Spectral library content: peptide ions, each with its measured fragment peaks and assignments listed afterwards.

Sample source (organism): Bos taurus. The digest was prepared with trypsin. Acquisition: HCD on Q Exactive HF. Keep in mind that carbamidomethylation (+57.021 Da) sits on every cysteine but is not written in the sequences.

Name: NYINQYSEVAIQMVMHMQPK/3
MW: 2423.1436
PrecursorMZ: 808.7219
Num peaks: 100
110.07 10 imm. H
120.08 6
136.08 26 imm. Y
147.11 5 y1
175.12 15
199.18 53
205.10 12
217.08 5
226.08 6
226.12 6
227.18 22
227.50 6
228.14 5
233.09 25
242.15 14
243.11 22
244.17 27 y2
247.11 5
249.16 5
250.12 100 a2
264.14 8
278.11 44 b2
292.13 8
304.16 5
316.15 5 SEV internal
355.24 13
356.19 6 INQ internal
373.19 5 b3-H2O
387.19 6 SEVA internal
391.20 22 b3
397.17 5 HMQ internal
406.17 8 NQY internal
417.24 7
455.71 9
503.26 5 y4
512.25 6
516.31 10
532.21 5
604.24 5
627.28 5
637.29 5
640.32 11 y5
648.31 7
672.41 18
679.34 6
704.89 9
750.39 5
758.31 7
771.36 17 y6
783.55 7
800.35 5
800.47 5
857.48 20
861.48 7
863.45 5
870.43 12 y7
911.37 7
912.58 7
913.42 9
914.45 5
919.01 7
919.49 7
924.63 6
926.64 5
935.47 6
954.51 18
958.53 17
959.52 7
999.46 4
1001.47 21 y8
1018.01 5
1024.47 8
1026.53 6
1028.56 5
1029.58 6
1036.05 25
1037.03 13
1045.56 49
1070.49 9
1071.51 6
1072.54 5
1091.08 7
1091.56 19
1100.07 11
1112.51 12 y9-NH3
1129.53 26 y9
1137.57 5
1142.67 17
1156.61 5
1158.65 48
1242.61 18 y10
1271.73 31
1313.65 29 y11
1384.80 5
1408.80 15
1412.74 8
1414.76 5
1537.83 9
1628.79 11 y14
1792.86 5
Chance of being right: 99%